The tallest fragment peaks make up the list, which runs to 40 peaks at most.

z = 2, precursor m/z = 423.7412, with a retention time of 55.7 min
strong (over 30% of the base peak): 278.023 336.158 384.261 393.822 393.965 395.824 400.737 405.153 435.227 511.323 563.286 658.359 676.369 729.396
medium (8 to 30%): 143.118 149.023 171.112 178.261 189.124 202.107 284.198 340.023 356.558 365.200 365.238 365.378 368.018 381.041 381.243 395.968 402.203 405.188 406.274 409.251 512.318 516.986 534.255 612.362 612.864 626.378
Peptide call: IGLDKMAV
Confidence: low
Observed mass: 845.468 Da
Ions assigned:
- 189.124: y2
- 563.286: y5
- 676.369: y6
- 171.112: b2
- 284.198: b3
- 658.359: b6
- 729.396: b7
- 365.200: b7^2
- 143.118: a2

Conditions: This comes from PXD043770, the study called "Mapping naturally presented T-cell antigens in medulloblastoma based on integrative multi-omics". Sample source (organism): Homo sapiens. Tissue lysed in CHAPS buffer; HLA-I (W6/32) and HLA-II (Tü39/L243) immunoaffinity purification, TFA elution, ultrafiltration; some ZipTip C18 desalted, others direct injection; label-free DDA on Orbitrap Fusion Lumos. Sample details: material: brain tumor tissue; clinical group: medulloblastoma; extract: HLA class I immunoprecipitation (W6/32). Which protease was used? None; the peptides were measured undigested. How were the spectra acquired? On Orbitrap Fusion Lumos, using CID.